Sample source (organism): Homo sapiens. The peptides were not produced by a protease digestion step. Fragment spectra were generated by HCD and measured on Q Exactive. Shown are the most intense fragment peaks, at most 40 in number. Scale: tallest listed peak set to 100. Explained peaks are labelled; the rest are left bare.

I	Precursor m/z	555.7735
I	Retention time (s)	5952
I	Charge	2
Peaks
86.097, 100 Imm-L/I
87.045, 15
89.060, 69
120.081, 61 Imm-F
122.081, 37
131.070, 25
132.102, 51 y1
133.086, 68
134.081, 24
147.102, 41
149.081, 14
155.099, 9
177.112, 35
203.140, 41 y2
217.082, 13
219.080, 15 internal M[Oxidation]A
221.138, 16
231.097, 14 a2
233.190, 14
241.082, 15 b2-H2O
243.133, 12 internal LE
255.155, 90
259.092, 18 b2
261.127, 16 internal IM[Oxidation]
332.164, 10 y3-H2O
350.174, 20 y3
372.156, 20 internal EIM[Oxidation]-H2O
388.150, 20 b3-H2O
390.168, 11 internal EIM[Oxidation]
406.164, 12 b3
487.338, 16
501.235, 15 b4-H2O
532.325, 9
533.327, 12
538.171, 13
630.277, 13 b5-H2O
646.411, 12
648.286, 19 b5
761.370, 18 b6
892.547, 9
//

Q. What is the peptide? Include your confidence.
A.
#1 EEFLEIM[Oxidation]AL - 99%

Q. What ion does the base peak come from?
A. The ion at m/z 86.097 is Imm-L/I, corresponding to the immonium ion of leucine or isoleucine.

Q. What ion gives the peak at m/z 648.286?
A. That's b5 at m/z 648.286, in other words the first 5 residues (EEFLE), charge 1+.